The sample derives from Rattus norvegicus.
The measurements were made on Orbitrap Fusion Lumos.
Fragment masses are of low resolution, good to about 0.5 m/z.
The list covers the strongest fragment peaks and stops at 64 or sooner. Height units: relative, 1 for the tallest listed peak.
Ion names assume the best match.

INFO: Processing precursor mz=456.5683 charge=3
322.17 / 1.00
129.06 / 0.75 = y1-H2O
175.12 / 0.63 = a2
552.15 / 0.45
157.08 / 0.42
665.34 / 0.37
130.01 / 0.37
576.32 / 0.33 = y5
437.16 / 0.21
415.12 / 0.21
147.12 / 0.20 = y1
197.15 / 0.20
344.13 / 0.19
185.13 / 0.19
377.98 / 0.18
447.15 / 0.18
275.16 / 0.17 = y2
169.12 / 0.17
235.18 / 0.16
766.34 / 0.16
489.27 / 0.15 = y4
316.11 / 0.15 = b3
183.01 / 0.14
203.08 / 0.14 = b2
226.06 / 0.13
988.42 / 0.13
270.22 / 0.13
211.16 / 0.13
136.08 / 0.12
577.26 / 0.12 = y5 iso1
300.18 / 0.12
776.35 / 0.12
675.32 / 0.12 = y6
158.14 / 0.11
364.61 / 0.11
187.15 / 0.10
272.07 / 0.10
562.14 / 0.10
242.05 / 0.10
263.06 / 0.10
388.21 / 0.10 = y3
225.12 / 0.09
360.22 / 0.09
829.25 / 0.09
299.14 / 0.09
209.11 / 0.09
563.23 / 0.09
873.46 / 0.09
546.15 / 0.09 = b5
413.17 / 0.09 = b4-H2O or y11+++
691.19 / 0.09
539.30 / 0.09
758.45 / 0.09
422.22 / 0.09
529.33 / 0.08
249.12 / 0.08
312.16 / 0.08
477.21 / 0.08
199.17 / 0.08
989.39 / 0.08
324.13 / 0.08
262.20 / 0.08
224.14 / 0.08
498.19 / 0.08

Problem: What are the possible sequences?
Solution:
1) MALDDM[Oxidation]VSTLKK (confident)